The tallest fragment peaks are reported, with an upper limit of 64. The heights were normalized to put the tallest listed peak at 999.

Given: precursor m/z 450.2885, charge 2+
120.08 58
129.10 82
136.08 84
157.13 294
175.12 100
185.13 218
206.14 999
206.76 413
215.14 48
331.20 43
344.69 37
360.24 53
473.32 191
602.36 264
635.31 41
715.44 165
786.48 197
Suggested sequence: IAIEIGKR [0.99]
PTMs: none
Intensity explained: 45%
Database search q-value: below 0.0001
Marked peaks: 157.13 (a2) | 602.36 (y5) | 185.13 (b2) | 786.48 (y7) | 473.32 (y4) | 715.44 (y6) | 175.12 (y1) | 360.24 (y3)

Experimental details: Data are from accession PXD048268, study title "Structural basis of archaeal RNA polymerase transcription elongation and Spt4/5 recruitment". Biological source: Pyrococcus furiosus. Experimental condition: material: His-tag affinity eluate from cell lysate; genotype: His-tagged rpoD (RNA polymerase subunit D); treatment: pulldown bait: His-tagged RNA polymerase; time: 12 hours growth; medium: half-strength SME with yeast extract, peptone, pyruvate; setting: 95 °C, anaerobic. Cleaved with trypsin. Analysis was carried out on Q Exactive HF.